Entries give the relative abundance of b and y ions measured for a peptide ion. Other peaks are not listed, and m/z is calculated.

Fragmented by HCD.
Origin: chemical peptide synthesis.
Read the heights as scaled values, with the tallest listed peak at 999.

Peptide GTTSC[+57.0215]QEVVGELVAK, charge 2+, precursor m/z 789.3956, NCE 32
147.113 194 y1
159.076 86 b2
218.150 522 y2
260.124 58 b3
317.218 262 y3
347.156 62 b4
430.302 292 y4
559.345 101 y5
616.366 999 y6
715.435 822 y7
814.503 646 y8
863.356 71 b8
943.546 586 y9
1071.604 463 y10
1231.635 381 y11
1318.667 245 y12

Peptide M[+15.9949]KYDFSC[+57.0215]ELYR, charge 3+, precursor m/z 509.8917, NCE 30
175.119 303 y1
276.138 91 b2
338.182 426 y2
351.152 21 b5²⁺
370.673 162 y5²⁺
394.668 101 b6²⁺
439.201 50 b3
451.266 786 y3
554.228 202 b4
580.309 999 y4
701.296 249 b5
740.340 862 y5
788.328 106 b6
827.372 267 y6
1077.402 30 b8

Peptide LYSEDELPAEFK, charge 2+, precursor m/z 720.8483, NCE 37
147.113 79 y1
277.155 184 b2
294.181 282 y2
364.187 32 b3
423.224 103 y3
493.229 7 b4
494.261 70 y4
591.314 999 y5
608.256 4 b5
704.398 135 y6
737.299 8 b6
833.440 52 y7
948.467 92 y8
1077.510 35 y9
1164.542 115 y10
1327.605 11 y11

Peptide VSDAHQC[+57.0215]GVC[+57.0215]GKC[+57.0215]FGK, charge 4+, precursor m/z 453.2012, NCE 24
147.113 4 y1
187.108 29 b2
204.134 4 y2
351.203 3 y3
428.174 15 b8²⁺
428.694 25 y7²⁺
479.878 47 y12³⁺
503.557 106 y13³⁺
506.739 5 y9²⁺
511.233 11 y4
536.224 12 b14³⁺
541.899 208 y14³⁺
570.910 999 y15³⁺
586.754 21 y10²⁺
650.783 28 y11²⁺
696.350 25 y6
719.313 16 y12²⁺
754.831 12 y13²⁺
855.341 14 b8
856.380 40 y7

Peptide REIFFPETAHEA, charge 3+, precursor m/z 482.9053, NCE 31
286.151 52 b2
356.156 217 y3
377.672 289 y7²⁺
399.235 261 b3
427.194 57 y4
528.241 137 y5
546.303 999 b4
657.284 147 y6
693.372 443 b5
754.337 322 y7

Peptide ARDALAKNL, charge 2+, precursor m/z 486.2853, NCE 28
132.102 28 y1
246.145 373 y2
299.669 4 b6²⁺
343.172 51 b3
363.716 124 b7²⁺
372.716 13 y7²⁺
374.240 116 y3
414.210 40 b4
420.738 749 b8²⁺
445.277 54 y4
450.767 4 y8²⁺
527.294 252 b5
558.361 8 y5
598.331 756 b6
629.398 15 y6
726.426 999 b7
744.425 18 y7
840.469 12 b8

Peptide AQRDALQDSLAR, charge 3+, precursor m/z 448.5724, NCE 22
175.119 43 y1
180.124 3 y3²⁺
200.103 36 b2
223.640 20 y4²⁺
236.119 9 b4²⁺
246.156 137 y2
271.638 69 b5²⁺
281.153 28 y5²⁺
328.180 175 b6²⁺
345.182 148 y6²⁺
356.204 19 b3
359.240 145 y3
392.209 211 b7²⁺
401.725 26 y7²⁺
446.272 356 y4
449.723 135 b8²⁺
471.231 45 b4
493.239 50 b9²⁺
542.268 400 b5
549.781 4 b10²⁺
561.299 999 y5
572.807 102 y10²⁺
636.836 40 y11²⁺
655.352 505 b6
689.358 416 y6
783.411 53 b7
802.442 9 y7
898.438 18 b8
985.470 7 b9

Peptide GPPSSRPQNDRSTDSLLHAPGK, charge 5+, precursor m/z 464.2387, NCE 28
147.113 315 y1
155.081 999 b2
204.134 133 y2
252.134 41 b3
255.145 541 y5²⁺
301.187 914 y3
311.687 120 y6²⁺
372.224 457 y4
411.745 193 y8²⁺
427.902 29 y12³⁺
466.244 37 y13³⁺
509.283 478 y5
546.945 52 y15³⁺
579.296 73 y16³⁺
582.299 58 b6
660.340 116 y18³⁺
673.000 305 b19³⁺
689.351 676 y19³⁺

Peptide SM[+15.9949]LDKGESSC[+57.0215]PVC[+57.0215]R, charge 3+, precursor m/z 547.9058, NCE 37
175.119 100 y1
235.075 148 b2
266.139 131 y4²⁺
335.150 102 y2
346.154 31 y5²⁺
348.159 31 b3
389.176 8 b7²⁺
432.692 9 b8²⁺
434.218 112 y3
463.186 33 b4
531.271 999 y4
590.266 50 y10²⁺
647.779 13 y11²⁺
648.302 18 b6
691.301 140 y5
704.321 21 y12²⁺
777.345 43 b7
778.333 98 y6
864.377 24 b8
865.365 82 y7
951.409 13 b9
994.408 30 y8
1051.430 87 y9
1179.525 14 y10

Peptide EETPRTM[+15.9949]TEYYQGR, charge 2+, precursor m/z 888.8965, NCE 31
175.119 309 y1
232.140 171 y2
259.092 167 b2
523.262 115 y4
686.326 715 y5
709.330 219 y11²⁺
759.854 999 y12²⁺
815.368 197 y6
824.375 630 y13²⁺
916.416 193 y7
1091.467 221 b9
1254.531 103 b10